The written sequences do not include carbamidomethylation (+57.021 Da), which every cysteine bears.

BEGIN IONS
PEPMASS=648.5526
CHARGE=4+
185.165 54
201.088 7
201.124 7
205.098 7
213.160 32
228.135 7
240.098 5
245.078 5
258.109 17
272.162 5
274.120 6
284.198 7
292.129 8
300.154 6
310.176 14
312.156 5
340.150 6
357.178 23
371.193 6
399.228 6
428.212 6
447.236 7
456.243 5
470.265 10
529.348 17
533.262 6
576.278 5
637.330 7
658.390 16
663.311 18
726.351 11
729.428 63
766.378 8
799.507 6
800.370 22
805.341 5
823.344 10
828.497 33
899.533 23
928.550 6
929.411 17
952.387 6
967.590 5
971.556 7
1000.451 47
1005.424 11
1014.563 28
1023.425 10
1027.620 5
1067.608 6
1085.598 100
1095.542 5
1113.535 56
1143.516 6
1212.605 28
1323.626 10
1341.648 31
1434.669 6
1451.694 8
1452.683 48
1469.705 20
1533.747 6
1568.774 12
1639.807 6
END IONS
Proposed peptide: FGSLSESDEAVQEVLAEHSEHYK (prob. 0.99)
PTMs: none
Mass error: -0.4 ppm
Intensity explained: 61%
Bonds covered: 16 of 22
Protein match: Gas vesicle synthesis protein GvpL/GvpF (SRIMR7_32510, A0ABY3ZAT2)
Identified fragments: 1113.535 -> y9, 185.165 -> internal-VL-CO, 1452.683 -> y12-NH3, 1000.451 -> y8, 213.160 -> internal-VL, 1341.648 -> y11, 1212.605 -> y10, 357.178 -> internal-VQE, 800.370 -> y6, 1469.705 -> y12, 663.311 -> y5, 258.109 -> internal-QE, 929.411 -> y7, 310.176 -> y2, 1568.774 -> y13, 726.351 -> y12-H2O^2+, 1005.424 -> b10-H2O, 823.344 -> b8, 470.265 -> internal-QEVL, 1323.626 -> y11-H2O, 1023.425 -> b10, 1451.694 -> y12-H2O, 292.129 -> b3, 447.236 -> y3, 201.124 -> internal-SL, 201.088 -> internal-EA, 228.135 -> internal-VQ, 205.098 -> b2, 284.198 -> internal-VLA, 274.120 -> b3-H2O, 952.387 -> b9, 428.212 -> internal-EAVQ, 1639.807 -> y14, 300.154 -> internal-EAV, 576.278 -> y4, 245.078 -> internal-DE, 456.243 -> internal-VQEV, 805.341 -> b8-H2O, 240.098 -> internal-QE-H2O

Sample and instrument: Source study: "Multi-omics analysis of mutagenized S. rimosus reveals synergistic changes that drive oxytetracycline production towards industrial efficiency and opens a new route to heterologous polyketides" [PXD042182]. Sample organism: Streptomyces rimosus subsp. rimosus. Glass-bead lysis in ammonium bicarbonate, trifluoroethanol, DTT/iodoacetamide, trypsin digestion, SepPak cleanup; nanoLC C18 67 min gradient on Q Exactive Plus, data-dependent top 10 HCD; MaxQuant label-free quantification. Conditions of this sample: material: cells. Proteins were digested with trypsin. Fragments with a clear isotope pattern were recalculated as singly charged ions.